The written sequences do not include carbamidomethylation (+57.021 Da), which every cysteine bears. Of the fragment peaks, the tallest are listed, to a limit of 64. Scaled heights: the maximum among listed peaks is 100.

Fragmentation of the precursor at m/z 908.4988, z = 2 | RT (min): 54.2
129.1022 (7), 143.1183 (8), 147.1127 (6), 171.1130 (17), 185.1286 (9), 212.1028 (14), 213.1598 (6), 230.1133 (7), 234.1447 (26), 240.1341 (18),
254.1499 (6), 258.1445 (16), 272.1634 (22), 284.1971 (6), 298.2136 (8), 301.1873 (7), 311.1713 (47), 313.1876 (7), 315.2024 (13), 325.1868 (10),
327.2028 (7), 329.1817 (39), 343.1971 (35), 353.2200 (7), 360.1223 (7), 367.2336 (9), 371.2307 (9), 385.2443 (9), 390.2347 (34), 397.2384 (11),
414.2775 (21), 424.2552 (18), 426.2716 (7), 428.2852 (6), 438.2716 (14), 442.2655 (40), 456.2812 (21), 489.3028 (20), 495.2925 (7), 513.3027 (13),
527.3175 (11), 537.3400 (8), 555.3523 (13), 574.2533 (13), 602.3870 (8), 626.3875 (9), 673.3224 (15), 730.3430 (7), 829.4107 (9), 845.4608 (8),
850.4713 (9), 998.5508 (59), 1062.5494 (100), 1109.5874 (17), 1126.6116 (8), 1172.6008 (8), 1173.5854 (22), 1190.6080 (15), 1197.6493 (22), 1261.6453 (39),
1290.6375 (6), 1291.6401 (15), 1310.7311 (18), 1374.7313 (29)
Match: VASAILAQPDM[Oxidation]TLVGVSK
Confidence in the match: 0.99
Modified residues: oxidation on M11; Formula: C79H138N20O26S; Calculated monoisotopic mass: 1814.9812 Da; Explained intensity: 78%; Cleavages seen: 13 of 17; Order not shown by the fragments: V1-A2, P9-D10, M11-T12, G15-V16
Fragment annotation: 147.11 is y1 +K; 234.14 is y2 +S; 390.23 is y4 +GV; 489.30 is y5 +V; 602.39 is y6 +L; 850.47 is y8 +M[Oxidation]T; 1062.55 is y10 +PD; 1190.61 is y11 +Q; 1261.65 is y12 +A; 1374.73 is y13 +L; 171.11 is b2 +VA; 258.14 is b3 +S; 329.18 is b4 +A; 442.27 is b5 +I; 555.35 is b6 +L; 626.39 is b7 +A; 129.10 is y1-H2O; 315.20 is y3-H2O; 998.55 is y10-CH4SO; 1126.61 is y11-CH4SO; 1172.60 is y11-H2O; 1173.59 is y11-NH3; 1197.65 is y12-CH4SO; 1310.73 is y13-CH4SO; 240.13 is b3-H2O; 311.17 is b4-H2O; 424.26 is b5-H2O; 537.34 is b6-H2O; 143.12 is a2; 301.19 is a4; 185.13 is int AI; 212.10 is int ASA-H2O; 213.16 is int LV; 230.11 is int ASA; 298.21 is int AIL; 313.19 is int LAQ; 343.20 is int ASAI; 360.12 is int PDM[Oxidation]; 371.23 is int TLVG; 385.24 is int SAIL; 426.27 is int ILAQ; 574.25 is int PDM[Oxidation]TL; 673.32 is int PDM[Oxidation]TLV

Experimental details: Digestion enzyme: trypsin. How were the spectra acquired? On Orbitrap Exploris 480, using HCD.